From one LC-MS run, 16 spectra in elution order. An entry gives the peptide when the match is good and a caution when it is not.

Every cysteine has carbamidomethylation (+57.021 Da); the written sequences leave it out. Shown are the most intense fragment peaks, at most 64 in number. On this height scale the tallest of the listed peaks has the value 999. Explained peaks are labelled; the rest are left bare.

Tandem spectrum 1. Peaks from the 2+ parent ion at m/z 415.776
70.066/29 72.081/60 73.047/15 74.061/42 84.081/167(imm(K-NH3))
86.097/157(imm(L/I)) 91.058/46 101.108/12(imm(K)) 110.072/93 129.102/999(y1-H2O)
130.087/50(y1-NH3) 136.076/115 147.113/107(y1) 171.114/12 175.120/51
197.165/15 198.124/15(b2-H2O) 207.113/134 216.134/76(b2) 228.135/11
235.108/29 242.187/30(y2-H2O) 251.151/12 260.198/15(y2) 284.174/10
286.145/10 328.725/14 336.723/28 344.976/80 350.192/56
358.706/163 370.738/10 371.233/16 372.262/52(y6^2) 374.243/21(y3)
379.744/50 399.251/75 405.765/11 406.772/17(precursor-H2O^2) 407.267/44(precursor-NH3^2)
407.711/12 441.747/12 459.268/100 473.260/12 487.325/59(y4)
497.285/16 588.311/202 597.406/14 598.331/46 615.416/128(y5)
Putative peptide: SKKLNLK (98%)
Matched intensity: 55%

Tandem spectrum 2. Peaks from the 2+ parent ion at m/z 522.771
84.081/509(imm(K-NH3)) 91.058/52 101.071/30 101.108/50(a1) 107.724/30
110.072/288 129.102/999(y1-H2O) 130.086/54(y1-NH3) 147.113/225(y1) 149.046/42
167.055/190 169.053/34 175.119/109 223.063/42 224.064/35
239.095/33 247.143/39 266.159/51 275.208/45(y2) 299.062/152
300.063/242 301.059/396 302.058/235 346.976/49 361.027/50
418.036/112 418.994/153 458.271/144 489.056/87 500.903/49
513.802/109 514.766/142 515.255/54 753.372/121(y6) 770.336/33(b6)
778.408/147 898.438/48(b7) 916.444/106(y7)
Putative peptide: KYADYEKK (80%)

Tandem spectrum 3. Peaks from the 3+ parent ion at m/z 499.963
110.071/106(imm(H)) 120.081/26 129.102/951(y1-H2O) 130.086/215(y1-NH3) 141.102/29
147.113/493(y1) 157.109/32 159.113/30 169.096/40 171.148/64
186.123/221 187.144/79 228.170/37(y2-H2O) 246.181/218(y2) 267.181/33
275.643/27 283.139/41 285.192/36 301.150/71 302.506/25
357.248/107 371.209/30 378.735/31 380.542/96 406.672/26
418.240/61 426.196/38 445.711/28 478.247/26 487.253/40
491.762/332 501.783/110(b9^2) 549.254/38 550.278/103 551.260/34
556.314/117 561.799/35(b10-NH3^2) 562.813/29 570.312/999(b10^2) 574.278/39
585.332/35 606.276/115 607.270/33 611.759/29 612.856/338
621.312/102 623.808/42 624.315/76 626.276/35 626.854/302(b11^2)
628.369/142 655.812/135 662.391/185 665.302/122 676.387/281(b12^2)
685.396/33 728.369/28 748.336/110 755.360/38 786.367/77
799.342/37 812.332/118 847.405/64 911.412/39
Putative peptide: RQPAQPRPAHIVK (75%)

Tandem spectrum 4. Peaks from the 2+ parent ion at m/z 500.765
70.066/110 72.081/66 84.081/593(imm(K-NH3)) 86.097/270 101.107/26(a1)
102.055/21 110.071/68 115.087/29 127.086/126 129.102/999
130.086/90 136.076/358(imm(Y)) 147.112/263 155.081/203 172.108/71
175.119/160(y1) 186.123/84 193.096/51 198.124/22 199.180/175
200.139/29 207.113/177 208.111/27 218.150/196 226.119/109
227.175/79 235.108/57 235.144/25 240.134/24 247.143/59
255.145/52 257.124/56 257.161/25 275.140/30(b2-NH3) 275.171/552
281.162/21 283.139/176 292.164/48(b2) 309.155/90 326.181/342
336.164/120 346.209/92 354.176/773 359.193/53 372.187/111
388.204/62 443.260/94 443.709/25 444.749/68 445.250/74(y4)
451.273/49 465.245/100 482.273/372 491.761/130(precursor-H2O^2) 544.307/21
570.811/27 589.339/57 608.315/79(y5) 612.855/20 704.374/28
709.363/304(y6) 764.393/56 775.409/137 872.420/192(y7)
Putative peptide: KYTYAQAR (90%)
Matched intensity: 22%
Source protein: Luciferin 4-monooxygenase (A0A7M7IRQ6)

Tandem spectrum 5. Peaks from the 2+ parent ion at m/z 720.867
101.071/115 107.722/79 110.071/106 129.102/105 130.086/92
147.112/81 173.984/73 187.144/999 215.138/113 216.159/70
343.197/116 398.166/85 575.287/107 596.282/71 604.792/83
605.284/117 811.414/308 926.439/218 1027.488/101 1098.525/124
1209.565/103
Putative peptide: not identified

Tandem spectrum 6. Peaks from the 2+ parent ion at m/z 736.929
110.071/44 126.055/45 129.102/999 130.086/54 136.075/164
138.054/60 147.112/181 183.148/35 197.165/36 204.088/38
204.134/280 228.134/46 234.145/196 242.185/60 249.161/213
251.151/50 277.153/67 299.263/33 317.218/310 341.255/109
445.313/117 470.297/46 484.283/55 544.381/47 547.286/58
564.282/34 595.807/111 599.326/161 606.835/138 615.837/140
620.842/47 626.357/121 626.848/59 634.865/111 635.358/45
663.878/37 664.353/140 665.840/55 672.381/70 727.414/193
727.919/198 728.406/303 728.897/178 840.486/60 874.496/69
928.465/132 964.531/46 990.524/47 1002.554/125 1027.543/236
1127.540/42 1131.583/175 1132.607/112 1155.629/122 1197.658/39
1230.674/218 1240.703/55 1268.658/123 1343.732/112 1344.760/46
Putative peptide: no peptide assigned

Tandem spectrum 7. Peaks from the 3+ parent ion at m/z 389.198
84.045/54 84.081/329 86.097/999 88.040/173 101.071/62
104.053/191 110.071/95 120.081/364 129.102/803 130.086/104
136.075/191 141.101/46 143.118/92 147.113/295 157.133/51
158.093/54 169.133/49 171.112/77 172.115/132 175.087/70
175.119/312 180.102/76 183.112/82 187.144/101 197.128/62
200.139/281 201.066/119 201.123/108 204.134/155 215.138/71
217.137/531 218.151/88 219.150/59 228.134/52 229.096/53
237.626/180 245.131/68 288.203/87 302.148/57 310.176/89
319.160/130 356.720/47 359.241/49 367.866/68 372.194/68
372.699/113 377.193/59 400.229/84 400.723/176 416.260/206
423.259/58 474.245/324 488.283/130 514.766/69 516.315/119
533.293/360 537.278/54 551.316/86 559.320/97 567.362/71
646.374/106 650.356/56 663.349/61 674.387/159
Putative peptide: no reliable match

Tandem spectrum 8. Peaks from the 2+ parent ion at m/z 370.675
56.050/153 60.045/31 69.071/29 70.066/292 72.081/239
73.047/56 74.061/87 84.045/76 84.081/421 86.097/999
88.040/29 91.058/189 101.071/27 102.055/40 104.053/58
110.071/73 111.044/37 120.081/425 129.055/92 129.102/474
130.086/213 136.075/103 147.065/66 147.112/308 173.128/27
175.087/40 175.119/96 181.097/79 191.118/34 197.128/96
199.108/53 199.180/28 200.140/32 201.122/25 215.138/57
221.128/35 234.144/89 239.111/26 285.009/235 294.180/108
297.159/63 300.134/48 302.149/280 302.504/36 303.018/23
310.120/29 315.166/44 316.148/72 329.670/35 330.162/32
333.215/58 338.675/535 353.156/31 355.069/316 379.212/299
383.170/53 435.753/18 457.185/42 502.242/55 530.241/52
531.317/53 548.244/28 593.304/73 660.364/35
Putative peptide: unidentified

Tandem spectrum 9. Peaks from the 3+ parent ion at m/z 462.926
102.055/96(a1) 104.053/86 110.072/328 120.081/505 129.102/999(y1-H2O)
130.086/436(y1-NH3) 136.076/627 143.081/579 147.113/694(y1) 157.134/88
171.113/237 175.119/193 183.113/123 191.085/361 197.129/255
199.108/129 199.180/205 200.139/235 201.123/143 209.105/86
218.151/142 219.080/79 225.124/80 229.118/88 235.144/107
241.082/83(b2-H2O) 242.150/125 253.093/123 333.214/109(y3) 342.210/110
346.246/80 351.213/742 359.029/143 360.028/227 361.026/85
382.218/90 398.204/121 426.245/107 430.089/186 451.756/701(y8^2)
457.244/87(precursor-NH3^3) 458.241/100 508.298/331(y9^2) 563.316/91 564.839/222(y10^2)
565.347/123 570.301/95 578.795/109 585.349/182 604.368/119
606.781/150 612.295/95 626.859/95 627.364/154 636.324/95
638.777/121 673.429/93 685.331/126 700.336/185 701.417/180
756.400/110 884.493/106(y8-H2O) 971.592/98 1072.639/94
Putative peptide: EELIANRLDSVK (90%)
Matched intensity: 30%
Source protein: Amidophosphoribosyltransferase (100122121, A0A7M7HC93)

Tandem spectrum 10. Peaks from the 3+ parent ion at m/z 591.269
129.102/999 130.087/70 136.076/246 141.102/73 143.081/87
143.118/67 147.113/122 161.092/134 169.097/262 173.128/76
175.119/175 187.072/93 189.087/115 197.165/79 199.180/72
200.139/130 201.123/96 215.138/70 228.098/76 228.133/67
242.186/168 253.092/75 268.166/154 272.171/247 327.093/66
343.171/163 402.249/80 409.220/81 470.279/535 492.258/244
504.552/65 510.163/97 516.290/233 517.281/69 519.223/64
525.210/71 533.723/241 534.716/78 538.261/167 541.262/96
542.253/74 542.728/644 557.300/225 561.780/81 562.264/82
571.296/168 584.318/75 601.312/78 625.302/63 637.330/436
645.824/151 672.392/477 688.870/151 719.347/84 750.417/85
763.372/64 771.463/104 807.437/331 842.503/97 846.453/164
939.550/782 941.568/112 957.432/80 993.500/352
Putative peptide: unidentified

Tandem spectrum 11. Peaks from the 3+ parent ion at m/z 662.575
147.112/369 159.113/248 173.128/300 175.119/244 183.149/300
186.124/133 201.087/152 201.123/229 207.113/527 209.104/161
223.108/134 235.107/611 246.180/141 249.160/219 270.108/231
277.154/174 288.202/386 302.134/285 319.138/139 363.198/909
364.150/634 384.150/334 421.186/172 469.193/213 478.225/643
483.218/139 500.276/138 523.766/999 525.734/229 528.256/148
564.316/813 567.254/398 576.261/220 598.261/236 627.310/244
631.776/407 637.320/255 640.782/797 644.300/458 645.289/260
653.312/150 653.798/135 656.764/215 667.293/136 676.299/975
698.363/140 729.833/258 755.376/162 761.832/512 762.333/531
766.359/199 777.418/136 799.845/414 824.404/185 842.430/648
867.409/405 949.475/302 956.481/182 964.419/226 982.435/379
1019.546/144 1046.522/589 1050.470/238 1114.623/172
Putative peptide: none found
Several fragments fit a peptide of similar m/z: LNHYVAGSYDTEEDFVK (3+), giving y1 147.112, y2 246.180, b4 528.256, y5 637.320, b6 698.363, y6 766.359, y7 867.409, y8 982.435

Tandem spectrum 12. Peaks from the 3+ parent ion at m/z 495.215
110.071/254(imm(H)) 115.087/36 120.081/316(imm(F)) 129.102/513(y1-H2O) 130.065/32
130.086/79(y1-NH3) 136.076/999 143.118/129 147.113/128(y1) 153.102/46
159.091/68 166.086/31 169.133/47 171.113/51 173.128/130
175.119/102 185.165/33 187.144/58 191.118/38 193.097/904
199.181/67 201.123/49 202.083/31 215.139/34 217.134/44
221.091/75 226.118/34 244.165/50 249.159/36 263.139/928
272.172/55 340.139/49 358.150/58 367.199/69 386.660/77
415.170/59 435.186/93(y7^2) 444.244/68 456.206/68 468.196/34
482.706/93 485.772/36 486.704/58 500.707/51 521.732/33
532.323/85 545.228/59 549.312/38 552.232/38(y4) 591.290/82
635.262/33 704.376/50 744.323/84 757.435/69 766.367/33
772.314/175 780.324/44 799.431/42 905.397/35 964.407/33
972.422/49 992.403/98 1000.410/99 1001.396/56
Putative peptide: KHDSFTTDEEM[+15.9949]K (25%)

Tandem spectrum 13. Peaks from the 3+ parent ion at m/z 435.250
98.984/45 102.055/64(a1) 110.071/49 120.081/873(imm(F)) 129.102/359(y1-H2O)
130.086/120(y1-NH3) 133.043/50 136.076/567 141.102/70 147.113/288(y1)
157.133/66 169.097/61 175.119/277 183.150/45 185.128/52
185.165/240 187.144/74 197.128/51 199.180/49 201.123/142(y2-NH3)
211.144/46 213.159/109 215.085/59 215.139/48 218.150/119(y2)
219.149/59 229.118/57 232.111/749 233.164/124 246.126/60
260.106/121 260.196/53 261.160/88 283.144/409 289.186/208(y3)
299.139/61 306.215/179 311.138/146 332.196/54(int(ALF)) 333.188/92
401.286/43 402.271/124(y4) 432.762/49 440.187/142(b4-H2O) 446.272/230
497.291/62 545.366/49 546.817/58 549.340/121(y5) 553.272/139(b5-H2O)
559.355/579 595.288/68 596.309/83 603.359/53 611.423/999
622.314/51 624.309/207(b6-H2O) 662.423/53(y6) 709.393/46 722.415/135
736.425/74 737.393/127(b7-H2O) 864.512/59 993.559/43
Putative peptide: EGDRIALFIAAK (99%)
Matched intensity: 31%
Source protein: Uncharacterized protein (103316540, A0A7M7H654)
Likely interfering peptide: FYLLASR (2+), giving y1 175.119, b2 311.138, y3 333.188, y4 446.272, y5 559.355, y6 722.415

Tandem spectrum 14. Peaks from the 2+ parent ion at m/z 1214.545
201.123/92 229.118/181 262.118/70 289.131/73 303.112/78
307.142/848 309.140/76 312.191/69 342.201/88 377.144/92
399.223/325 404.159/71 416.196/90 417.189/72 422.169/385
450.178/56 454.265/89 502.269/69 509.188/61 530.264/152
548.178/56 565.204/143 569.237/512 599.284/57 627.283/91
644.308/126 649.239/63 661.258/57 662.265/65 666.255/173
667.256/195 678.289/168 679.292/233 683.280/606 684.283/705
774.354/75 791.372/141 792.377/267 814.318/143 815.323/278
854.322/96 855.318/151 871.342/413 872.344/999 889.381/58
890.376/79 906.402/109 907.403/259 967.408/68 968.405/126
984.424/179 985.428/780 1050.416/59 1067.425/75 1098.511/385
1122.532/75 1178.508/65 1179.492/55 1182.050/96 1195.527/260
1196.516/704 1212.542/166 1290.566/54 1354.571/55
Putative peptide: unknown

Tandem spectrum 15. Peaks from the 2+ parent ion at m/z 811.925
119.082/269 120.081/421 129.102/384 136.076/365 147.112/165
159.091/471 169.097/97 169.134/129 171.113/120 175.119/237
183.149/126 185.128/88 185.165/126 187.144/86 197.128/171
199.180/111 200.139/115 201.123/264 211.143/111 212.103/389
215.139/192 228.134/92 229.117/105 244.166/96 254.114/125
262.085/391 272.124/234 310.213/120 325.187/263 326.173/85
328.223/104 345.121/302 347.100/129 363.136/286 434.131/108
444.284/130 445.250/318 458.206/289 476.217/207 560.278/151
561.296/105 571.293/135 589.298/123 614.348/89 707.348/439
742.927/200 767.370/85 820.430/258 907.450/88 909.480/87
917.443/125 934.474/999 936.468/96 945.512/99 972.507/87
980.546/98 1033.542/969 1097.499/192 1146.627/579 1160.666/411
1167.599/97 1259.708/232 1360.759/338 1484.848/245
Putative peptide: not identified

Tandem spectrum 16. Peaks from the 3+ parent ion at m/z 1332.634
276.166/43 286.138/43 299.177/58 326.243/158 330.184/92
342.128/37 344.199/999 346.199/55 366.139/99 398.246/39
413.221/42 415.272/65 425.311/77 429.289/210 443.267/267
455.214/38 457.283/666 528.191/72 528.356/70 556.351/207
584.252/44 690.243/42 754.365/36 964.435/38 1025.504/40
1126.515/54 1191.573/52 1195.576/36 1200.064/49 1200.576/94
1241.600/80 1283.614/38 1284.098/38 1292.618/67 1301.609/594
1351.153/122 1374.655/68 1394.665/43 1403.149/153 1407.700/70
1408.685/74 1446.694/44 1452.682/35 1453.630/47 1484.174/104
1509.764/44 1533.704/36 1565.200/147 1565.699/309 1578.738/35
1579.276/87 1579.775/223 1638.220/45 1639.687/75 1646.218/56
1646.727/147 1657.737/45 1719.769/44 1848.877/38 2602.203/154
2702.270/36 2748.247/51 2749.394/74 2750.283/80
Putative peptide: no reliable match

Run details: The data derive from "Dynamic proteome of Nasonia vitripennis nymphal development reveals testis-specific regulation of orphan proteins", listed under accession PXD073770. Organism(s): Nasonia vitripennis. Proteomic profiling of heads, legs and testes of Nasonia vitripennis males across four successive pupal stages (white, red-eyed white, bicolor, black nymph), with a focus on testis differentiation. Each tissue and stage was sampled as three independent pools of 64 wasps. enzyme=trypsin. What were the spectra measured on? Q Exactive HF.